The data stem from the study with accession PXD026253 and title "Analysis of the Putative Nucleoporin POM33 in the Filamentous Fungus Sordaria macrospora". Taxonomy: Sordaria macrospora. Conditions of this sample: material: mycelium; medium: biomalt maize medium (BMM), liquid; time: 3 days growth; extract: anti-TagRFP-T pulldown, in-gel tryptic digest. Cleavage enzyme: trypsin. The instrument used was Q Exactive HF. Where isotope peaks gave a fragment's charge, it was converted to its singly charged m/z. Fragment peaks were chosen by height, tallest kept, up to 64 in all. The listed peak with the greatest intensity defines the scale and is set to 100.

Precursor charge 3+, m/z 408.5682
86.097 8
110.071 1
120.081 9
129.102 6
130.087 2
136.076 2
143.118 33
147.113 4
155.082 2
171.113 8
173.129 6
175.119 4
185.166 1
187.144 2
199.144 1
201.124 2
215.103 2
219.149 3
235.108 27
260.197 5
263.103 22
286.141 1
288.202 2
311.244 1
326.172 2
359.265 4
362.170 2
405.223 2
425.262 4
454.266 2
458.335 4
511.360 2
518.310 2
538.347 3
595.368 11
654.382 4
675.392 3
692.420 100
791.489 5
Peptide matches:
1) AVDFVPGLHLR	99%
Elemental formula: C57H90N16O14
Calculated mass: 1222.6822 Da
Mass error: +0.4 ppm
Matched intensity: 83%
Bonds covered: 9 of 10
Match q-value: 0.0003
Protein match: Ammonium transporter (SMACR_02976, A0A8S8ZUT0)
Protein positions: 412-422
Observed mass: 1222.683 Da
Assignments: y1 +R at 175.119, y2 +L at 288.202, y3 +H at 425.262, y4 +L at 538.347, y5 +G at 595.368, y6 +P at 692.420, y7 +V at 791.489, b2 +AV at 171.113, b3 +D at 286.141, y6-NH3 at 675.392, a2 at 143.118, PG internal at 155.082, VD internal at 215.103, DF-CO internal at 235.108, DF internal at 263.103, VDF internal at 362.170, PGLH internal at 405.223, PGLHL internal at 518.310, imm(L/I) at 86.097, imm(H) at 110.071, imm(F) at 120.081